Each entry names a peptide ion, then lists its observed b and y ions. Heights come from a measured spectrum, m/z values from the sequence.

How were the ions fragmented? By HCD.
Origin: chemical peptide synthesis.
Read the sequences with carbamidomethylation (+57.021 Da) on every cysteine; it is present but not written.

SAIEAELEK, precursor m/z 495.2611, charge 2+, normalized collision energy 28
902.483  4 = y8+
831.446  64 = y7+
718.362  100 = y6+
589.319  55 = y5+
518.282  7 = y4+
416.227  25 = y7++
401.203  2 = b4+
389.239  9 = y3+
276.155  6 = y2+
272.160  10 = b3+
159.076  28 = b2+
147.113  5 = y1+

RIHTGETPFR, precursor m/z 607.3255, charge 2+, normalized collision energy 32
1057.542  45 = y9+
1039.532  31 = b9+
944.458  27 = y8+
807.400  31 = y7+
795.411  26 = b7+
706.352  20 = y6+
694.363  56 = b6+
649.330  9 = y5+
565.320  7 = b5+
529.275  5 = y9++
520.288  68 = y4+
508.299  11 = b4+
472.733  19 = y8++
446.735  5 = b8++
419.240  17 = y3+
407.251  10 = b3+
398.209  12 = b7++
270.192  8 = b2+
175.119  100 = y1+

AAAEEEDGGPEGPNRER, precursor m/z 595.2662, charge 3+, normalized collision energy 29
856.877  11 = y16++
821.359  100 = y15++
785.840  66 = y14++
728.380  5 = y6+
721.319  90 = y13++
656.797  53 = y12++
592.276  31 = y11++
534.763  60 = y10++
506.252  6 = y9++
477.741  6 = y8++
472.204  2 = b5+
364.694  9 = y6++
343.161  4 = b4+
214.119  13 = b3+
175.119  4 = y1+
143.081  33 = b2+

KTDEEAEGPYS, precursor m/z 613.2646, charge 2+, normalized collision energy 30
1120.479  6 = b10+
860.363  100 = b8+
803.342  17 = b7+
674.299  9 = b6+
603.262  7 = b5+
479.212  5 = b9++
474.219  3 = b4+
430.685  7 = b8++
423.187  6 = y4+
402.175  6 = b7++
366.166  15 = y3+
345.177  5 = b3+
269.113  4 = y2+
106.050  12 = y1+

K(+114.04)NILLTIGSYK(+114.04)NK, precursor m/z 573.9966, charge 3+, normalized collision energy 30
1024.542  11 = y8+
923.495  17 = y7+
810.410  100 = y6+
797.488  42 = b6+
753.389  22 = y5+
696.440  21 = b5+
666.357  17 = y4+
583.356  22 = b4+
503.294  17 = y3+
470.272  12 = b3+
462.251  6 = y7++
405.709  5 = y6++
399.248  5 = b6++
261.156  16 = y2+
147.113  11 = y1+

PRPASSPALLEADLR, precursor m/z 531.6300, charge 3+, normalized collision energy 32
997.568  2 = y9+
990.573  3 = b10+
900.515  11 = y8+
877.489  55 = b9+
829.478  29 = y7+
764.405  99 = b8+
748.415  5 = y14++
716.394  78 = y6+
603.310  100 = y5+
596.315  36 = b6+
560.311  4 = b11++
509.283  4 = b5+
499.287  6 = y9++
495.790  5 = b10++
474.267  45 = y4+
439.248  23 = b9++
422.251  2 = b4+
403.230  11 = y3+
382.706  36 = b8++
358.701  5 = y6++
347.188  24 = b7++
298.661  5 = b6++
288.203  84 = y2+
255.145  2 = b5++
254.161  8 = b2+
175.119  19 = y1+